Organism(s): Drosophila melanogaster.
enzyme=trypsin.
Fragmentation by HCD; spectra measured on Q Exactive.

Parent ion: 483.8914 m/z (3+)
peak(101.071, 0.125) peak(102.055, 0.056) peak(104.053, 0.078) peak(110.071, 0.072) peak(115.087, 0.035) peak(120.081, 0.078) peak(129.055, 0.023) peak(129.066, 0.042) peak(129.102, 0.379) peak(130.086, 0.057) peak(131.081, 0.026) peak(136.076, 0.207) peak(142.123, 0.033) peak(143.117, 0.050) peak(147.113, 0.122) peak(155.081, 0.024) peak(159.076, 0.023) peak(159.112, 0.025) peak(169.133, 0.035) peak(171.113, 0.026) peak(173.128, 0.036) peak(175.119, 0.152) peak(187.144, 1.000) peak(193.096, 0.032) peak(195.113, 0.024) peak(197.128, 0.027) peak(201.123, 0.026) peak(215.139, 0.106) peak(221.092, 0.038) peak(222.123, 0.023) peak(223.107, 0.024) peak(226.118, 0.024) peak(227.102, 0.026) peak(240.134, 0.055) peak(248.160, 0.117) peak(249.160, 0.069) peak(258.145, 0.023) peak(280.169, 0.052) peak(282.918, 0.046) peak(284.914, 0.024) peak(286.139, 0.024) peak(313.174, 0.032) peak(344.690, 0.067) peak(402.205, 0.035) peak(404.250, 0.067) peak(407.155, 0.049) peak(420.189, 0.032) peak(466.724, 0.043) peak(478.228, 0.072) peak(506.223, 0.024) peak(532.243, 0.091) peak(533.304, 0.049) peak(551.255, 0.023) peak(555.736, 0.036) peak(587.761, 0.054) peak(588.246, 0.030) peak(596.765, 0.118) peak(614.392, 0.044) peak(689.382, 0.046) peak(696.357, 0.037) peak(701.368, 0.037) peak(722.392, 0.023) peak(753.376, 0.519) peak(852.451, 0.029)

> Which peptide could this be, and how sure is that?
EKEMEDELRDR (confident, 99%)

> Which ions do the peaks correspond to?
{"175.119": "y1", "280.169": "y4²⁺", "344.690": "y5²⁺", "402.205": "y6²⁺", "466.724": "y7²⁺", "532.243": "y8²⁺", "596.765": "y9²⁺", "258.145": "b2", "587.761": "y9-H2O²⁺", "240.134": "b2-H2O", "102.055": "a1", "104.053": "Imm-M"}

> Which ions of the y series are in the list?
y1, y4, y5, y6, y7, y8 and y9.

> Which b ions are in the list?
b2.

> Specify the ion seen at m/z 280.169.
The peak at m/z 280.169 is the ion y4²⁺, which here means the last 4 residues (LRDR), charge 2+.

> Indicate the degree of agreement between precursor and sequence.
The calculated m/z is 483.8928, so the error is -2.9 ppm.